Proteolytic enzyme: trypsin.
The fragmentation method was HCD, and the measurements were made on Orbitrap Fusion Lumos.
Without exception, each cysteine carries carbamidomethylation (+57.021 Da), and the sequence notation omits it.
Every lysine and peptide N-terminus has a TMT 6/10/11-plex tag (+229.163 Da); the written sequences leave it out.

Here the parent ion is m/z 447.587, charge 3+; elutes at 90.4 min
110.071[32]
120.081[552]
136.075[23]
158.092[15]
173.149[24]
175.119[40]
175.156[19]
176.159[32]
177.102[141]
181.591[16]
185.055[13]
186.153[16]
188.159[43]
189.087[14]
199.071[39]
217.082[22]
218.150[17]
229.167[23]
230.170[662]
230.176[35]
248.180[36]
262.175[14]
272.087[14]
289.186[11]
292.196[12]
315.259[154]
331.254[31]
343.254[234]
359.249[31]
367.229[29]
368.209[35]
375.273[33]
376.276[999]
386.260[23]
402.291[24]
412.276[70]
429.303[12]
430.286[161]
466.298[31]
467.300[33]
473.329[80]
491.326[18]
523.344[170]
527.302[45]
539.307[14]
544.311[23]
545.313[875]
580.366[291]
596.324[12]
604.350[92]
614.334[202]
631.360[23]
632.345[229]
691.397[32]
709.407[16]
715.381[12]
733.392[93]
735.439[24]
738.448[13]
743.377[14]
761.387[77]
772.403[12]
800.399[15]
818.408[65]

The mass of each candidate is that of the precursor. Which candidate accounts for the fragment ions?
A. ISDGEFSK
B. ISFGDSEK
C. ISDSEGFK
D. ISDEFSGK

C, ISDSEGFK.

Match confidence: 0.99
Assignments:
m/z 120.081: imm(F)
m/z 189.087: internal SE-CO
m/z 199.071: internal SE-H2O
m/z 217.082: internal SE
m/z 230.170: cleaved tag
m/z 262.175: y_2++
m/z 315.259: a_1
m/z 343.254: b_1
m/z 359.249: y_1-NH3
m/z 376.276: y_1
m/z 402.291: a_2
m/z 412.276: b_2-H2O
m/z 430.286: b_2
m/z 523.344: y_2
m/z 527.302: b_3-H2O
m/z 545.313: b_3
m/z 580.366: y_3
m/z 604.350: a_4
m/z 614.334: b_4-H2O
m/z 632.345: b_4
m/z 691.397: y_4-H2O
m/z 709.407: y_4
m/z 733.392: a_5
m/z 743.377: b_5-H2O
m/z 761.387: b_5
m/z 800.399: b_6-H2O
m/z 818.408: b_6